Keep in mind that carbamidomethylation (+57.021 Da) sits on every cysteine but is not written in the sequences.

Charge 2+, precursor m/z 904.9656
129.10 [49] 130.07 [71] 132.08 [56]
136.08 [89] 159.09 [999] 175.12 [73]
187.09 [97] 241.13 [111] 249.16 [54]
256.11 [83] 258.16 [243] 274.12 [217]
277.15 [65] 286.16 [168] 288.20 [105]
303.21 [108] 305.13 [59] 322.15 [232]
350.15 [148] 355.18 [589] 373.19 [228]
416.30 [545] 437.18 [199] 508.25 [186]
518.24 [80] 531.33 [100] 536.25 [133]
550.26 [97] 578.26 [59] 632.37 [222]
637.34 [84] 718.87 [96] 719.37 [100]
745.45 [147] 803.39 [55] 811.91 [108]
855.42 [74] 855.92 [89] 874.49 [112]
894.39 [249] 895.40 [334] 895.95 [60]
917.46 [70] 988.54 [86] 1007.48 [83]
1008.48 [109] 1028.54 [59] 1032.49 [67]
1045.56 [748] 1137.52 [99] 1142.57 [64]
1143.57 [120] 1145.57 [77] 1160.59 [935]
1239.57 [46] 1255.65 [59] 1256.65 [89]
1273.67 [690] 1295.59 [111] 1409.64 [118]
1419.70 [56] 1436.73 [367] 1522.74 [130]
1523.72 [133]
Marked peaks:
303.21,y2
416.30,y3
531.33,y4
632.37,y5
745.45,y6
874.49,y7
988.54,y8
1045.56,y9
1160.59,y10
1273.67,y11
637.34,y11(2+)
1436.73,y12
718.87,y12(2+)
811.91,y13(2+)
855.42,y14(2+)
373.19,b3
536.25,b4
129.10,y1-H2O
1028.54,y9-NH3
1142.57,y10-H2O
1255.65,y11-H2O
1256.65,y11-NH3
1419.70,y12-NH3
803.39,y13-NH3(2+)
355.18,b3-H2O
518.24,b4-H2O
508.25,a4
249.16,int. YL-CO
256.11,int. SW-H2O
274.12,int. SW
277.15,int. YL
322.15,int. WY-CO
350.15,int. WY
437.18,int. SWY
550.26,int. SWYL
578.26,int. WYLD
136.08,imm. Y
159.09,imm. W
719.37,y12(2+) 13C
855.92,y14(2+) 13C
Suggested sequence: VSWYLDGNEITDLRK
How sure: firm, 99%
Competing matches: n/a
Chemical formula: C81H125N21O26; Calculated monoisotopic mass: 1807.9105 Da; Precursor error: +3.4 ppm; Intensity explained: 75%; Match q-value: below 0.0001; Residues the ladder does not order: R14-K15

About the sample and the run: The material is from Mus musculus. The protease here was trypsin. Instrument = Q Exactive HF; fragmentation = HCD.